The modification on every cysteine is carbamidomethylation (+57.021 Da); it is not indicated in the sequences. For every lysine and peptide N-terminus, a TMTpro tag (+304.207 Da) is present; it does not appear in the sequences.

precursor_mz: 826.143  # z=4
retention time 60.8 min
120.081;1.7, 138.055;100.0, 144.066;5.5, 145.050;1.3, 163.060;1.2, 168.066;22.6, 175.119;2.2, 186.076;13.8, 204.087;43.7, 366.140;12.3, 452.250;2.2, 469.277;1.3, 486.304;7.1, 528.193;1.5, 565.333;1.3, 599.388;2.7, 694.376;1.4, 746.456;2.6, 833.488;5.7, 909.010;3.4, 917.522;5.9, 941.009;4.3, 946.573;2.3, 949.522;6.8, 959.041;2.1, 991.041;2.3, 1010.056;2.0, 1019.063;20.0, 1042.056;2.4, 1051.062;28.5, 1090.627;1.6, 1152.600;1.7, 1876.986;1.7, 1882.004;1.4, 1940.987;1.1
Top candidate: M[Oxidation]IENGSLSFLPTLR carrying about 1404 Da of N-glycan of unsettled composition - 90%
Precursor neutral mass: 3300.543 Da
Peak annotations: 175.119 -> y1; 486.304 -> y4; 599.388 -> y5; 746.456 -> y6; 833.488 -> y7; 946.573 -> y8; 1090.627 -> y10; 452.250 -> b1; 565.333 -> b2; 694.376 -> b3; 1152.600 -> b8; 469.277 -> y4-NH3; 138.055 -> ox HexNAc fragment; 144.066 -> ox HexNAc fragment; 168.066 -> ox HexNAc-2H2O; 186.076 -> ox HexNAc-H2O; 204.087 -> ox HexNAc; 366.140 -> ox HexHexNAc; 528.193 -> ox Hex2HexNAc; 949.522 -> Y0++; 1051.062 -> Y1++; 120.081 -> immonium F

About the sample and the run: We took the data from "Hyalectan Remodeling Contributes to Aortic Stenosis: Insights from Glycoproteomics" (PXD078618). The specimen is from Homo sapiens. The proteins were cleaved with trypsin. Spectra from Orbitrap Ascend, fragmentation method HCD.